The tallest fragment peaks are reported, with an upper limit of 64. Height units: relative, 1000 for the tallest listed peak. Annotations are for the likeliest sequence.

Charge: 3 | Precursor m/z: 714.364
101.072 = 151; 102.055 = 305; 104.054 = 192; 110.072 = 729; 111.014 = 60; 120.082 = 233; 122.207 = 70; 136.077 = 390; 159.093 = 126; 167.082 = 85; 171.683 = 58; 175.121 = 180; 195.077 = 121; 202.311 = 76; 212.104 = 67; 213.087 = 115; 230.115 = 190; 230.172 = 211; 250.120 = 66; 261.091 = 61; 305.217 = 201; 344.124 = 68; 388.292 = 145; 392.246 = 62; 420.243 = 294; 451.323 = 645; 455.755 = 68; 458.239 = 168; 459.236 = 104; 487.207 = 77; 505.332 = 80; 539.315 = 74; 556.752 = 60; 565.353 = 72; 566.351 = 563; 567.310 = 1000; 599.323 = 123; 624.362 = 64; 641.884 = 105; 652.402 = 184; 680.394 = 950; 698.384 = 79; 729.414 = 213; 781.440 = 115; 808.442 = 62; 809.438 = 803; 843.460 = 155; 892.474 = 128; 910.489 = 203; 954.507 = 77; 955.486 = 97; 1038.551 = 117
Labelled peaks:
m/z 451.323: y1
m/z 566.351: y2
m/z 729.414: y3
m/z 843.460: y4
m/z 420.243: b1
m/z 567.310: b2
m/z 680.394: b3
m/z 809.438: b4
m/z 910.489: b5
m/z 1038.551: b6
m/z 955.486: y5-NH3
m/z 892.474: b5-H2O
m/z 392.246: a1
m/z 539.315: a2
m/z 652.402: a3
m/z 212.104: internal TQ-H2O
m/z 230.115: internal TQ
m/z 261.091: internal ME
m/z 101.072: Imm-Q
m/z 102.055: Imm-E
m/z 104.054: Imm-M
m/z 120.082: Imm-F
m/z 136.077: Imm-Y
m/z 305.217: cleaved tag
Putative peptide: (tmtpro)-DFIETQMENYDK(tmtpro)
Confidence in the match: 99%
Elemental formula: C82[13C]14H147N17[15N]4O31S
Calculated monoisotopic mass: 2140.0644 Da
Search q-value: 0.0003
Protein: Small conductance calcium-activated potassium channel protein 2 (Kcnn2, P58390)
Observed mass: 2140.070 Da
Order not shown by the fragments: M7-E8

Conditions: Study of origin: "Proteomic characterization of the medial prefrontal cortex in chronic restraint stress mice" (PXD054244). This one is from Mus musculus. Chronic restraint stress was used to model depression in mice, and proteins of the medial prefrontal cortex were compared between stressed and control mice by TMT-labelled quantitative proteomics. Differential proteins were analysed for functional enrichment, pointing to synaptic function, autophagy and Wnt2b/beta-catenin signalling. Sample conditions: material: medial prefrontal cortex. Digestion protease: trypsin. Instrument = Orbitrap Fusion Lumos.